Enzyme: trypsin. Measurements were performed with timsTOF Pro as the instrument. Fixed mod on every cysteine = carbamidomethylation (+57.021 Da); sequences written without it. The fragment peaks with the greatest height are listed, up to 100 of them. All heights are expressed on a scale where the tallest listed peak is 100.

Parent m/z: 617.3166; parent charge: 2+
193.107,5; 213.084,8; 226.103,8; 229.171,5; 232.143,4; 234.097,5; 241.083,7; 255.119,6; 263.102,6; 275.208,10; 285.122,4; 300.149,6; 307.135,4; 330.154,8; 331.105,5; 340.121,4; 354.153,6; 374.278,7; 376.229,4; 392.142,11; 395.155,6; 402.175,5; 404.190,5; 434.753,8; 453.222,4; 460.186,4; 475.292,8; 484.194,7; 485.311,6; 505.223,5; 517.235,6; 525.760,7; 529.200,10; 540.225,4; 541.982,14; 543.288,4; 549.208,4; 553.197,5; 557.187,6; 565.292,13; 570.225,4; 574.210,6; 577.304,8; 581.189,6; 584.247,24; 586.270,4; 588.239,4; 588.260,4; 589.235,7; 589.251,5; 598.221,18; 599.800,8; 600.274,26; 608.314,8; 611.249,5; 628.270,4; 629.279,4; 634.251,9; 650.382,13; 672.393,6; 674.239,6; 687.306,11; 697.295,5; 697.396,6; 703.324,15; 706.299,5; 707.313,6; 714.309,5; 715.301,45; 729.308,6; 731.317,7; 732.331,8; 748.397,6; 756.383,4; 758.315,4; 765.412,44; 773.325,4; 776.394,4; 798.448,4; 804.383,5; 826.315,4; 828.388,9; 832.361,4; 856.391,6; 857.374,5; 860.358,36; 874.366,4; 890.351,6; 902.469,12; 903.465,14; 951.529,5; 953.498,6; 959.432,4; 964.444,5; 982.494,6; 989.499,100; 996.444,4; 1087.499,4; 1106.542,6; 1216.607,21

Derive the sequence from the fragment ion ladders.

The precursor appears at m/z 617.3166 with charge 2+; its neutral mass is 1232.619 Da.

The y series goes from the C-terminus, and its starting value is water plus a proton (19.018):
y2 275.208: +256.190 = tentatively K + K
y3 374.278: +99.070 = V
y5 650.382: +276.104 = a gap consistent with E + F
y6 765.412: +115.030 = D
y7 902.469: +137.057 = H
y8 989.499: +87.030 = S
Going from the last y ion to the whole peptide (MH+): 244.13 = a gap consistent with F + P, or L/I + M

b series (read from the N-terminus; start 1.007, a proton):
b? 584.247: +583.240 = an unresolved gap
b? 731.317: +147.070 = F
b? 860.358: +129.041 = E
b? 959.432: +99.074 = V
Going from the last b ion to the whole peptide (MH+ minus water): 256.18 = tentatively K + K

From these steps alone: [gap 244.13]SHDFEV[gap 256.190].

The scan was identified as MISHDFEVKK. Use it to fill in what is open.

MI accounts for the 244.13 gap (calc. 244.125).
KK accounts for the 256.190 gap (calc. 256.190).
Whole peptide: calculated 1232.622 Da, measured 1232.619.

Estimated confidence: confident, 99%
Identified fragments: 275.208 y2; 374.278 y3; 392.142 internal DFE; 485.311 y4-18; 529.200 internal HDFE; 543.288 y9-17^2; 584.247 b5; 608.314 precursor-18^2; 650.382 y5; 703.324 a6; 731.317 b6; 765.412 y6; 832.361 a7; 860.358 b7; 902.469 y7; 959.432 b8; 989.499 y8